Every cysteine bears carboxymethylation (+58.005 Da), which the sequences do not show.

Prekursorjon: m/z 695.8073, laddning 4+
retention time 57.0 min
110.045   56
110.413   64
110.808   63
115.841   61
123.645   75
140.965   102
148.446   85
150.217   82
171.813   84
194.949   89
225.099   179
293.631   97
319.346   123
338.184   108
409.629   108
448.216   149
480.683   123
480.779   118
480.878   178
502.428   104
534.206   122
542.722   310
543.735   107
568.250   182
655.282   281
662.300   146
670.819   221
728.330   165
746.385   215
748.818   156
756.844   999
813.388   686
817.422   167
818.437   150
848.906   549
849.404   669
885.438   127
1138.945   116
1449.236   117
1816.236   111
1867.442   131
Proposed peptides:
* SHGGSAASEDNAAIGDQEEHAANIGSER: 0.90
Molecular formula: C109H170N38O48
Share of listed intensity explained: 65%
Bond coverage: 11 of 27
Protein's organism: Homo sapiens
Observed mass: 2779.200 Da
Ions assigned: 756.844 -> y14++, 813.388 -> y15++, 849.404 -> y16++ isotope, 848.906 -> y16++, 542.722 -> b12++, 655.282 -> b8+, 670.819 -> y12++, 746.385 -> y7+, 568.250 -> b7+, 225.099 -> b2+, 817.422 -> y8+, 728.330 -> y13++, 448.216 -> y4+, 662.300 -> y12-NH3++, 534.206 -> b12-NH3++

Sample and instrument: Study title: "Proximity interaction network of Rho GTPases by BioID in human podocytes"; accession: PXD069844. This sample is of Homo sapiens origin. Protein digestion was performed with trypsin. The instrument used was Orbitrap Fusion.